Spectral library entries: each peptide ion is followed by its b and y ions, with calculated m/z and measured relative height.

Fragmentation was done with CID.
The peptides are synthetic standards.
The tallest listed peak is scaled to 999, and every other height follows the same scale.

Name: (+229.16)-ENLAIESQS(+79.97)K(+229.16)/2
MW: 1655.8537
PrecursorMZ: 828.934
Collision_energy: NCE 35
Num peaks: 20
359.213 90 b1
376.276 380 y1
444.207 20 y5²⁺
473.256 170 b2
543.274 30 y2
586.340 110 b3
649.831 10 y9²⁺
657.377 130 b4
671.333 40 y3
758.365 160 y4
770.461 999 b5
887.407 40 y5
899.504 240 b6
986.536 70 b7
1000.491 70 y6
1071.528 50 y7
1114.594 70 b8
1184.613 120 y8
1281.593 50 b9
1298.656 60 y9

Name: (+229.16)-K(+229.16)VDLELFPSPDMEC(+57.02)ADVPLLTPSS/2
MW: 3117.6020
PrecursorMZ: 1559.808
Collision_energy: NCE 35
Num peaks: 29
587.428 40 b1
686.497 40 b2
714.403 150 y7
801.523 310 b3
813.472 30 y8
914.608 80 b4
916.007 40 b12²⁺
980.529 60 b13²⁺
1043.650 250 b5
1060.544 50 b14²⁺
1096.063 80 b15²⁺
1153.576 589 b16²⁺
1156.734 450 b6
1203.110 579 b17²⁺
1251.637 50 b18²⁺
1303.803 999 b7
1308.179 290 b19²⁺
1364.721 290 b20²⁺
1400.855 30 b8
1415.245 210 b21²⁺
1419.649 10 y13
1487.887 180 b9
1507.287 20 b23²⁺
1631.729 20 y15
1699.967 150 b11
1815.814 100 y17
1831.008 40 b12
1960.050 70 b13
1962.882 40 y18

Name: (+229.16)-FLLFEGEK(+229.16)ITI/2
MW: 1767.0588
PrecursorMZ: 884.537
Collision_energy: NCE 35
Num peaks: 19
377.239 240 b1
490.323 320 b2
603.407 360 b3
639.879 30 y9²⁺
696.421 20 y10²⁺
703.492 180 y4
711.924 999 b8²⁺
750.475 300 b4
768.466 739 b9²⁺
818.989 390 b10²⁺
832.534 80 y5
879.518 10 b5
889.556 80 y6
936.539 50 b6
1018.598 240 y7
1065.582 140 b7
1165.667 370 y8
1278.751 210 y9
1391.835 180 y10

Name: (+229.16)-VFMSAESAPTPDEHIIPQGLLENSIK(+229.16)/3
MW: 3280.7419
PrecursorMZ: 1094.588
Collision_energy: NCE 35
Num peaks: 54
329.239 10 b1
376.276 60 y1
476.307 20 b2
489.360 20 y2
523.326 10 y7²⁺
576.392 30 y3
607.348 30 b3
664.393 50 y10²⁺
690.435 60 y4
694.380 30 b4
720.935 20 y11²⁺
765.417 40 b5
819.477 60 y5
846.006 40 y13²⁺
864.909 460 b14²⁺
894.459 100 b6
910.528 60 y14²⁺
921.451 669 b15²⁺
932.561 80 y6
968.041 20 y15²⁺
977.993 689 b16²⁺
981.491 120 b7
1016.567 90 y16²⁺
1026.519 40 b17²⁺
1045.646 60 y7
1052.528 240 b8
1067.091 60 y17²⁺
1102.667 40 y8
1115.618 60 y18²⁺
1119.059 20 b19²⁺
1149.581 20 b9
1151.136 30 y19²⁺
1175.601 50 b20²⁺
1194.652 60 y20²⁺
1230.725 30 y9
1232.143 30 b21²⁺
1250.629 160 b10
1259.174 20 y21²⁺
1294.692 20 y22²⁺
1296.665 50 b22²⁺
1327.778 999 y10
1338.208 20 y23²⁺
1347.682 10 b11
1353.686 20 b23²⁺
1397.202 20 b24²⁺
1403.728 20 y24²⁺
1440.862 210 y11
1453.744 30 b25²⁺
1462.708 110 b12
1477.263 10 y25²⁺
1553.946 60 y12
1591.751 70 b13
1728.810 10 b14
1954.978 30 b16

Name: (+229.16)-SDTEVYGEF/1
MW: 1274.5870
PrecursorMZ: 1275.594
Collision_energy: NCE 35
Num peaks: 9
432.229 190 b2
515.214 20 y4
533.277 100 b3
662.319 779 b4
743.325 40 y6
761.388 769 b5
924.451 699 b6
981.473 340 b7
1110.515 999 b8

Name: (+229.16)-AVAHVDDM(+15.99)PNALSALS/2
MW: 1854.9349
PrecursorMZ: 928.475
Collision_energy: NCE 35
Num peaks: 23
301.207 19 b1
400.276 55 b2
471.313 74 b3
542.768 111 b8²⁺
608.372 111 b4
648.316 204 b10²⁺
675.367 130 y7
683.835 906 b11²⁺
707.440 166 b5
740.377 814 b12²⁺
772.420 92 y8
778.375 370 y15²⁺
783.893 240 b13²⁺
819.411 611 b14²⁺
822.467 130 b6
875.953 999 b15²⁺
937.494 222 b7
1084.529 351 b8
1149.509 19 y11
1295.625 37 b10
1366.662 55 b11
1385.637 19 y13
1479.746 19 b12

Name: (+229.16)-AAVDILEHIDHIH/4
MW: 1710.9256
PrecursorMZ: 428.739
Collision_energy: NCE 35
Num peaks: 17
156.077 40 y1
301.207 20 b1
338.510 70 y8³⁺
372.244 330 b2
376.205 310 y9³⁺
386.198 70 y6²⁺
414.547 300 y10³⁺
447.570 30 y11³⁺
450.720 360 y7²⁺
471.313 240 b3
507.262 999 y8²⁺
519.626 30 b12³⁺
521.247 20 y4
563.804 430 y9²⁺
586.340 390 b4
621.317 639 y10²⁺
699.424 100 b5

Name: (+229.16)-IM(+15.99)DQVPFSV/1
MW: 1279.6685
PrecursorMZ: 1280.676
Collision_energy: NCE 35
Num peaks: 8
449.239 20 y4
490.290 20 b2
605.317 230 b3
733.375 310 b4
832.444 999 b5
929.496 20 b6
1076.565 110 b7
1163.597 130 b8

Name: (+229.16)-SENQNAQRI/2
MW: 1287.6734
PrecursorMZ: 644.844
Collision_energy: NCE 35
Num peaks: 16
288.203 30 y2
317.202 90 b1
365.204 30 y6²⁺
416.262 50 y3
446.245 330 b2
487.299 70 y4
560.288 160 b3
579.297 999 b8²⁺
601.342 110 y5
688.346 180 b4
729.400 70 y6
802.389 250 b5
843.443 360 y7
873.426 290 b6
972.486 120 y8
1001.485 250 b7

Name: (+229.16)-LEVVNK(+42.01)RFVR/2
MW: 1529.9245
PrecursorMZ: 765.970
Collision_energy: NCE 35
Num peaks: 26
274.187 30 y2
343.254 370 b1
374.235 10 y5²⁺
421.256 190 y3
431.256 50 y6²⁺
472.297 849 b2
477.795 140 b6²⁺
480.791 40 y7²⁺
530.325 320 y8²⁺
555.845 310 b7²⁺
571.365 340 b3
577.357 80 y4
594.846 70 y9²⁺
629.379 170 b8²⁺
670.434 999 b4
678.914 649 b9²⁺
747.462 450 y5
784.477 230 b5
861.505 100 y6
954.582 150 b6
960.574 120 y7
1059.642 430 y8
1110.683 160 b7
1188.685 170 y9
1257.752 70 b8
1356.820 669 b9

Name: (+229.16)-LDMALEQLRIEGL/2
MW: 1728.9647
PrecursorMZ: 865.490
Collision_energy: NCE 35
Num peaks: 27
343.254 180 b1
350.721 10 y6²⁺
431.250 20 y4
458.281 430 b2
535.814 20 y9²⁺
571.332 519 y10²⁺
587.351 190 y5
589.322 140 b3
636.853 130 y11²⁺
650.368 250 b9²⁺
660.359 270 b4
694.366 110 y12²⁺
700.435 120 y6
706.910 220 b10²⁺
771.432 809 b11²⁺
773.443 360 b5
799.942 999 b12²⁺
828.494 350 y7
902.485 260 b6
957.536 130 y8
1030.544 180 b7
1070.620 100 y9
1141.658 130 y10
1143.628 60 b8
1272.698 440 y11
1387.725 190 y12
1412.813 10 b10

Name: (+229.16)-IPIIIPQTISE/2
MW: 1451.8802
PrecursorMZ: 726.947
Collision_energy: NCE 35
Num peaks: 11
343.254 37 b1
553.391 134 b3
666.475 97 b4
674.336 682 y6
779.559 999 b5
787.420 85 y7
900.504 49 y8
1004.671 24 b7
1105.718 12 b8
1110.641 61 y10
1218.802 24 b9

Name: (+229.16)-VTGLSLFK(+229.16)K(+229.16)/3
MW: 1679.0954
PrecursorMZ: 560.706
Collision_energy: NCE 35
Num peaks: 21
329.239 280 b1
367.270 80 y2²⁺
376.276 240 y1
430.286 110 b2
440.805 240 y3²⁺
487.308 70 b3
497.347 180 y4²⁺
540.863 270 y5²⁺
597.405 80 y6²⁺
600.392 130 b4
625.915 420 y7²⁺
652.921 310 b8²⁺
676.439 999 y8²⁺
687.424 120 b5
733.534 80 y2
800.508 60 b6
880.602 80 y3
947.576 50 b7
993.686 20 y4
1080.718 40 y5
1193.802 20 y6